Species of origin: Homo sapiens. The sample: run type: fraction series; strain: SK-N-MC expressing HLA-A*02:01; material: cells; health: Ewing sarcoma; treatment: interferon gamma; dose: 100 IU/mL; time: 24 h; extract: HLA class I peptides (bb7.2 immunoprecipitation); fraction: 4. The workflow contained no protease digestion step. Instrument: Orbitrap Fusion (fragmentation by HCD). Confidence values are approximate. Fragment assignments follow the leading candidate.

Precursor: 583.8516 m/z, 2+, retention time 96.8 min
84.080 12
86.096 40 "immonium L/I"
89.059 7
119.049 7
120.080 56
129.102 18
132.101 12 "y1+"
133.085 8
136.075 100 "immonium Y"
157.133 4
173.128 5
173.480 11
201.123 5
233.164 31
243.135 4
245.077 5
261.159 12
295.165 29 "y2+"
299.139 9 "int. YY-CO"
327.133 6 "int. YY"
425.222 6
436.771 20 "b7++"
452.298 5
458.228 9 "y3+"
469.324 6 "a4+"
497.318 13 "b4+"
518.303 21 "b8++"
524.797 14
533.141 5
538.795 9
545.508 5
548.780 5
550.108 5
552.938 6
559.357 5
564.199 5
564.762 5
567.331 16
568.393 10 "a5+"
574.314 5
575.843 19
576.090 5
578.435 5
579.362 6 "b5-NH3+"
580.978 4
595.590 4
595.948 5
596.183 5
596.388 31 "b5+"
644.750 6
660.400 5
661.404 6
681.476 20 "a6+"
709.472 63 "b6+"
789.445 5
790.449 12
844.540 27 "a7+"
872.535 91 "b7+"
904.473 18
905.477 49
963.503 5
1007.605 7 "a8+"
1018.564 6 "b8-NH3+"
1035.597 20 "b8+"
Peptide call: RLNLVIYYL
Estimated confidence: 0.99
Mods: none | Calculated monoisotopic mass: 1165.6859 Da | Bonds covered: 5 of 8 | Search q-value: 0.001 | From protein: Intraflagellar transport protein 56 (IFT56, A0AVF1) | Protein positions: 288-296 | Organism: Homo sapiens
Probable second peptide in the scan: FLDETLRSLA, 2+, precursor 582.82. Ions: b2+ 261.16, y5+ 559.36, y6+ 660.40, y7+ 789.45, y8+ 904.47